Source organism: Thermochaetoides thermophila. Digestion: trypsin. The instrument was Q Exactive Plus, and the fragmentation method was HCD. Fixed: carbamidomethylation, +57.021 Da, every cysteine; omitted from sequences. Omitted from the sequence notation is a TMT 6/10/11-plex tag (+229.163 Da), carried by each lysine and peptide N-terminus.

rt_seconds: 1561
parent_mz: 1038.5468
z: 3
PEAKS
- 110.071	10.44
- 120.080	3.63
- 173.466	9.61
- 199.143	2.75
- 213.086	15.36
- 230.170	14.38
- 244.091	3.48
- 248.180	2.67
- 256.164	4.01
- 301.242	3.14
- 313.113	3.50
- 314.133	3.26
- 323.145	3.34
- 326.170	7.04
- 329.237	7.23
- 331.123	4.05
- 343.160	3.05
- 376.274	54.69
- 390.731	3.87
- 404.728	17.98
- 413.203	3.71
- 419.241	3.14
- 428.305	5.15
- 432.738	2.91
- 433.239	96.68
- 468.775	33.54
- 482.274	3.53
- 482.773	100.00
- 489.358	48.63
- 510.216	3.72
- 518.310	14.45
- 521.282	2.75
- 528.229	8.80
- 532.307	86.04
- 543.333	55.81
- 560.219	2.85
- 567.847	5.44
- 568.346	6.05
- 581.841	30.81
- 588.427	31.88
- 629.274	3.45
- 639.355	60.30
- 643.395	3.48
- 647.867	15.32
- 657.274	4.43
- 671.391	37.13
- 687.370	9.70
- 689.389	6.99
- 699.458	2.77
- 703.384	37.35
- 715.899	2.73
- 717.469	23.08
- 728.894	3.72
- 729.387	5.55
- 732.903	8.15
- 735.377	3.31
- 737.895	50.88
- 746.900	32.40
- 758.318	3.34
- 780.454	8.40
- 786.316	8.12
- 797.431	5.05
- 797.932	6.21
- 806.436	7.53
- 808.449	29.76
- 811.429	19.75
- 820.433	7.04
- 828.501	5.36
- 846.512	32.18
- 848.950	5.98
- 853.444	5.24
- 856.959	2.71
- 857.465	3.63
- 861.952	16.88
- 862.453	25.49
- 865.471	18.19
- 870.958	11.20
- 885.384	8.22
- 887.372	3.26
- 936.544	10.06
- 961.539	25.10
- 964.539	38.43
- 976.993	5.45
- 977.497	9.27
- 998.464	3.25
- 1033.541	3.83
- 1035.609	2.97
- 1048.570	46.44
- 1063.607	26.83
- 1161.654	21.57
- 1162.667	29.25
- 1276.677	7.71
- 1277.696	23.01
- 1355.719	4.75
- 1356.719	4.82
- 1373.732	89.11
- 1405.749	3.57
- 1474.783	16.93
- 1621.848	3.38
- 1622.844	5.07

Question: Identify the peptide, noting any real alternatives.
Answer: VVDQHGVVVDQSFTPDLSDEEVIK
ID confidence: 99%
Could also be: -

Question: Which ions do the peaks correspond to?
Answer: y1 at 376.274, y2 at 489.358, y3 at 588.427, y4 at 717.469, y5 at 846.512, y6 at 961.539, y7 at 1048.570, y8 at 1161.654, y9 at 1276.677, y10 at 1373.732, y10 2+ at 687.370, y11 at 1474.783, y11 2+ at 737.895, y12 at 1621.848, y12 2+ at 811.429, b1 at 329.237, b2 at 428.305, b3 at 543.333, b4 at 671.391, b5 at 808.449, b5 2+ at 404.728, b6 at 865.471, b6 2+ at 433.239, b7 at 964.539, b7 2+ at 482.773, b8 at 1063.607, b8 2+ at 532.307, b9 at 1162.667, b9 2+ at 581.841, b10 at 1277.696, b10 2+ at 639.355, b11 at 1405.749, b11 2+ at 703.384, b12 2+ at 746.900, b13 2+ at 820.433, b14 2+ at 870.958, b16 2+ at 976.993, b17 2+ at 1033.541, y4-H2O at 699.458, y5-H2O at 828.501, y10-H2O at 1355.719, y11-H2O 2+ at 728.894, y11-NH3 2+ at 729.387, b13-NH3 at 1622.844, b14-H2O 2+ at 861.952, a1 at 301.242, a4 at 643.395, a5 at 780.454, a7 at 936.544, a8 at 1035.609, internal VV at 199.143, internal PD at 213.086, internal DQ at 244.091, internal GVV at 256.164, internal DQS-H2O at 313.113, internal TPD at 314.133, internal QHG at 323.145, internal PDL at 326.170, internal DQS at 331.123, internal VDQ at 343.160, internal PDLS at 413.203, internal PDLSD at 528.229, internal PDLSDE at 657.274, imm. H at 110.071, imm. F at 120.080, whole tag at 230.170, b14-H2O 2+ M+1 at 862.453, b16 2+ M+1 at 977.497, y10-H2O M+1 at 1356.719